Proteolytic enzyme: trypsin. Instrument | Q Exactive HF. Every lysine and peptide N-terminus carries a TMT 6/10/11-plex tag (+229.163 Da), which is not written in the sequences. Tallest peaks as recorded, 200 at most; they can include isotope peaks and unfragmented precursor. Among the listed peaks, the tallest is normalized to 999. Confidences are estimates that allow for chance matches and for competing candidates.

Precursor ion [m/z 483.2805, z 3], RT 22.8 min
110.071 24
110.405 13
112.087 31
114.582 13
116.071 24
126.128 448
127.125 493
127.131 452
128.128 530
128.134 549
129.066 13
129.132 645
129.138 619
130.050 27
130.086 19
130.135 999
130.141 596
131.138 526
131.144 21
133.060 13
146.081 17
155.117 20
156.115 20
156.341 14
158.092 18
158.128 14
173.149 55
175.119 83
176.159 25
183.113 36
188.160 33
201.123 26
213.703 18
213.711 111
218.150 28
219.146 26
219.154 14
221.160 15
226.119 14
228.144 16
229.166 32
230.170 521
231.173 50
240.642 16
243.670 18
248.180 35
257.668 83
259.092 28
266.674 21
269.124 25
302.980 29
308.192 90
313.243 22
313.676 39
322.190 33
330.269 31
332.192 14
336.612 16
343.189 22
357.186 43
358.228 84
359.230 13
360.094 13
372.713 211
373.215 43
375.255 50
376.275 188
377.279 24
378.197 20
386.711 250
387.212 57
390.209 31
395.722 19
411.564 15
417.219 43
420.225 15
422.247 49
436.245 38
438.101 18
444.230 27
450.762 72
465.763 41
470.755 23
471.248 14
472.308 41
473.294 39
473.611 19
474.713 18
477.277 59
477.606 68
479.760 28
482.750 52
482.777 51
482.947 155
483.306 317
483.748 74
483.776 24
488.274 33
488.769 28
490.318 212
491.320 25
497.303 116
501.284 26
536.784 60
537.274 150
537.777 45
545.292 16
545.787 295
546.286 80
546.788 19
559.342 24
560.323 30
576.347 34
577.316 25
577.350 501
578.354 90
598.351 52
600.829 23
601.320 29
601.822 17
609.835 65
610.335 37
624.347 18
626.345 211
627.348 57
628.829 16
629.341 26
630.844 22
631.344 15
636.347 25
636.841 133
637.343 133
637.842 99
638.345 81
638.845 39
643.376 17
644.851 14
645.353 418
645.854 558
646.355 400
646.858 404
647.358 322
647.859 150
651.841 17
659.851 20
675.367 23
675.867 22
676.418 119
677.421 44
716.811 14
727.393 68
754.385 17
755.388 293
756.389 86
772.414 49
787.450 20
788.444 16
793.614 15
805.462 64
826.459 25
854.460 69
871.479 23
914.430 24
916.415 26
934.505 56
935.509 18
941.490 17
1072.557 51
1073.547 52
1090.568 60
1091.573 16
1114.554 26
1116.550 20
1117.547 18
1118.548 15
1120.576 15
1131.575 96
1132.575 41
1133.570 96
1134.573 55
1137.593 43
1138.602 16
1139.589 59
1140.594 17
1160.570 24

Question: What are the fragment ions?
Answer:
- imm. R-NH3, 112.087
- reporter, 126.128
- reporter, 127.125
- reporter, 127.131
- reporter, 128.128
- reporter, 128.134
- reporter, 129.132
- reporter, 129.138
- reporter, 130.135
- reporter, 130.141
- reporter, 131.138
- reporter, 131.144
- intact tag, 230.170
- intact tag iso1, 231.173
- b2^2, 257.668
- int EE, 259.092
- b3-NH3^2, 313.676
- b3^2, 322.190
- b1, 358.228
- b1 iso1, 359.230
- y1, 376.275
- y1 iso1, 377.279
- b4-NH3^2, 378.197
- b4^2, 386.711
- b4^2 iso1, 387.212
- b5^2, 436.245
- b6-H2O^2, 470.755
- b6-NH3^2, 471.248
- y2-H2O, 472.308
- y2-NH3, 473.294
- precursor-H2O^3, 477.277
- precursor-NH3^3, 477.606
- b6^2, 479.760
- y2, 490.318
- y2 iso1, 491.320
- b2-NH3, 497.303
- b7^2, 536.784
- y3-H2O, 559.342
- y3-NH3, 560.323
- y3, 577.350
- y3 iso1, 578.354
- b3-NH3, 626.345
- b3-NH3 iso1, 627.348
- b3, 643.376
- y4, 676.418
- y4 iso1, 677.421
- b4-NH3, 755.388
- b4-NH3 iso1, 756.389
- b4, 772.414
- y5-H2O, 787.450
- y5-H2O iso1, 788.444
- y5, 805.462
- b5-NH3, 854.460
- b5, 871.479
- y6, 934.505
- y6 iso1, 935.509
- b6-NH3, 941.490
- b7, 1072.557
- b7 iso1, 1073.547

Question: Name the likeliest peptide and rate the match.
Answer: QREEVSNK, probability 0.99